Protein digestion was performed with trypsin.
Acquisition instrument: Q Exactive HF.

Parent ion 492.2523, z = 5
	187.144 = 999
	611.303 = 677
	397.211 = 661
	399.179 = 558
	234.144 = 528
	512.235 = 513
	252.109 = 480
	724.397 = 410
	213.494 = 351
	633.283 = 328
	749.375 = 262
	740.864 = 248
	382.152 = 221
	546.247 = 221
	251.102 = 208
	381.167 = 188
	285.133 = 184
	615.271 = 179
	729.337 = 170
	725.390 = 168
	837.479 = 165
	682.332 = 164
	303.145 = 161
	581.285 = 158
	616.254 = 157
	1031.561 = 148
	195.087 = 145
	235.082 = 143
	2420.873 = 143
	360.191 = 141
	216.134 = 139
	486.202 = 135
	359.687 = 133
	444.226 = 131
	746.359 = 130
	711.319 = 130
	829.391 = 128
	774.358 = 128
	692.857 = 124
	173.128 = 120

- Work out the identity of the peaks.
  195.087 is internal HG, 216.134 is y2-H2O, 234.144 is y2, 251.102 is internal YS, 252.109 is internal NH, 285.133 is internal HF, 381.167 is b3-H2O, 382.152 is b3-NH3, 397.211 is y3, 399.179 is b3, 512.235 is y4, 546.247 is b4, 611.303 is y5, 615.271 is b5-H2O, 616.254 is b5-NH3, 633.283 is b5, 724.397 is y6, 729.337 is b6-NH3, 740.864 is y13-NH3^2, 746.359 is b6, 749.375 is y13^2, 829.391 is b7-H2O, 837.479 is y7, 1031.561 is y9

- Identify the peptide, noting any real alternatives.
  FNHFSLTLNTNHGHILVDYSK (0.99)

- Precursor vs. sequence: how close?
  Calculated m/z: 492.2520; error: +0.6 ppm.

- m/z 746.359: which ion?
  That's b6 at m/z 746.359, in other words the first 6 residues (FNHFSL), charge 1+.

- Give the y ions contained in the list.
  y2, y3, y4, y5, y6, y7, y9 and y13.